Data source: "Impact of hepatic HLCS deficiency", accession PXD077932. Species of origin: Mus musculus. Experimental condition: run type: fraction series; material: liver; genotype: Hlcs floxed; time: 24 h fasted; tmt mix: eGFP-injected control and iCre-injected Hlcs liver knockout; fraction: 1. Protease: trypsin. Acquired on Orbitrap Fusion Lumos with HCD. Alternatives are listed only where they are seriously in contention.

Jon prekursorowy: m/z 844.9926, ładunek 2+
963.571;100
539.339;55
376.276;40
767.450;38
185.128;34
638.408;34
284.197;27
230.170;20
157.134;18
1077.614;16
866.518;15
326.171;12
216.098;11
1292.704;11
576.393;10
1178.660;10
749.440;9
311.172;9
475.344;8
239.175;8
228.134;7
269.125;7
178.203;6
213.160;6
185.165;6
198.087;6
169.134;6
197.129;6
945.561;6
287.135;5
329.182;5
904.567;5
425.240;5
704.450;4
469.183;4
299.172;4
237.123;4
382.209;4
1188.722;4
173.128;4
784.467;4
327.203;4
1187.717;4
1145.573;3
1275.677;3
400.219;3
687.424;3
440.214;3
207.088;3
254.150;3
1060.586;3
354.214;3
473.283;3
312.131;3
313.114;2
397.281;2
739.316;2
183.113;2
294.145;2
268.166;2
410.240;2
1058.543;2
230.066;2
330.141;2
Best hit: ALVINTNPVEVYK[TMT6plex]
Chance of being right: 99%
Mods: a TMT 6/10/11-plex tag on K13; Share of listed intensity explained: 81%; Bond coverage: 11 of 12; From protein: Ras GTPase-activating-like protein IQGAP2 (Iqgap2, Q3UQ44); Species: Mus musculus; Measured neutral mass: 1687.971 Da; Order not shown by the fragments: A1-L2
Peaks accounted for:
- a2, 157.134
- int PV-CO, 169.134
- b2, 185.128
- int LV-CO, 185.165
- int PV, 197.129
- int NT-H2O, 198.087
- int LV, 213.160
- int NT, 216.098
- int IN, 228.134
- tag ion, 230.170
- b3, 284.197
- int NPV, 311.172
- int NTN-H2O, 312.131
- int PVE, 326.171
- int VIN, 327.203
- int INT, 329.182
- int NTN, 330.141
- y1, 376.276
- b4, 397.281
- int PVEV, 425.240
- int NPVE, 440.214
- y6-H2O 2+, 473.283
- y2, 539.339
- y3, 638.408
- y4-H2O, 749.440
- y4, 767.450
- y5, 866.518
- y6-H2O, 945.561
- y6, 963.571
- y7-NH3, 1060.586
- y7, 1077.614
- y8, 1178.660
- y9-NH3, 1275.677
- y9, 1292.704